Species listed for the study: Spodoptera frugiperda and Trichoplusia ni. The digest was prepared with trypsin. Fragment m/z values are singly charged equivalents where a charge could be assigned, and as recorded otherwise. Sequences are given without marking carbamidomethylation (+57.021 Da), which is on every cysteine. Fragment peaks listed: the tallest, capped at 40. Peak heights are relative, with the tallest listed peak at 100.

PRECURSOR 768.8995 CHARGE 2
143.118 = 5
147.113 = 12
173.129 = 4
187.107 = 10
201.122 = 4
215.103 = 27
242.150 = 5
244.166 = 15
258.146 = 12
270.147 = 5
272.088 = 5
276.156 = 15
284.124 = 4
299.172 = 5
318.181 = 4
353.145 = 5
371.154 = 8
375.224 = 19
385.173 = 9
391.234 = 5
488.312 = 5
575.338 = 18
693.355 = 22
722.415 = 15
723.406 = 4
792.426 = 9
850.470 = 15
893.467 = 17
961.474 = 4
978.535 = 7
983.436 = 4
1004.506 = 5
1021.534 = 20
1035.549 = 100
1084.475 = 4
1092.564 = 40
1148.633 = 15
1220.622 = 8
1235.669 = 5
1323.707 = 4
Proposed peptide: VDSSLGQQFSIVEK, firm
Modifications: none
Calculated monoisotopic mass: 1535.7831 Da
Precursor error: +0.9 ppm
Explained intensity: 60%
Backbone bonds with an ion: 12 of 13
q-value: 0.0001
Fragment annotation:
147.113	y(1)
276.156	y(2)
375.224	y(3)
488.312	y(4)
575.338	y(5)
722.415	y(6)
850.470	y(7)
978.535	y(8)
1035.549	y(9)
1148.633	y(10)
1235.669	y(11)
215.103	b(2)
258.146	y(2)-H2O
284.124	b(3)-H2O
371.154	b(4)-H2O
187.107	a(2)
173.129	internal-SL-CO
201.122	internal-SL
299.172	internal-LGQ